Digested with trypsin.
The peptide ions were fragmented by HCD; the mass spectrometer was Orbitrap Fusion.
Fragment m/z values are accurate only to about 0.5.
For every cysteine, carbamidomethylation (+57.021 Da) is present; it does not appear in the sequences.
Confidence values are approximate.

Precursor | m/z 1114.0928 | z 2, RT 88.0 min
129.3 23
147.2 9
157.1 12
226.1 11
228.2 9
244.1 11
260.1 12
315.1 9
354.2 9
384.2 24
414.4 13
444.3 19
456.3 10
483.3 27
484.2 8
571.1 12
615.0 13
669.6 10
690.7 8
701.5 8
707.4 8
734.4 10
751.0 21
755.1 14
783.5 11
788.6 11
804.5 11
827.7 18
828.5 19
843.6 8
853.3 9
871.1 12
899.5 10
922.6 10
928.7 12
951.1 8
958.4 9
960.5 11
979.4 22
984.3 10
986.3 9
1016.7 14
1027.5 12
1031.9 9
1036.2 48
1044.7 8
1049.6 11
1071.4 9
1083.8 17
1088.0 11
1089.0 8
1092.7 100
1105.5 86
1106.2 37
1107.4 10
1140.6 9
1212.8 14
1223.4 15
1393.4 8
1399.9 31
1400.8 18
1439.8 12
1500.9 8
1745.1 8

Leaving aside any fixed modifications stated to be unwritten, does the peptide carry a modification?
Yes. The peptide carries the following: carbamylation on the N-terminus.

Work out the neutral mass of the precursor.
From (m/z − 1.00728) × 2 we get 2226.171 Da.

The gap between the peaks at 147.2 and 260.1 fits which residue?
Peak-to-peak difference 112.9; matches leucine or isoleucine (L/I), residue mass 113.1.

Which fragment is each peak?
147.2: y1, 260.1: y2, 444.3: y4, 701.5: y7, 788.6: y8, 1016.7: y10, 1399.9: y14, 1500.9: y15, 751.0: y15^2, 1745.1: y17, 922.6: y18^2, 1036.2: y20^2, 157.1: b1, 384.2: b3, 483.3: b4, 828.5: b7, 1140.6: b10, 571.1: b10^2, 1439.8: b13, 129.3: a1 or y1-H2O, 1105.5: prec-H2O^2, 484.2: b4 M+1, 1400.8: y14 M+1

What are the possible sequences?
[+43.0058]-ILNVEDTPSKAEVSGAEALLK [strong, 85%]

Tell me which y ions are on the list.
y1, y2, y4, y7, y8, y10, y14, y15, y17, y18 and y20.

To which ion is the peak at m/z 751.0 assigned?
Assignment for m/z 751.0: y15^2, i.e. the last 15 residues (TPSKAEVSGAEALLK), charge 2+.

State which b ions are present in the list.
b1, b3, b4, b7, b10 and b13.

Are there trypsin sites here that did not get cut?
The missed-cleavage count is 1, with no cut after K10.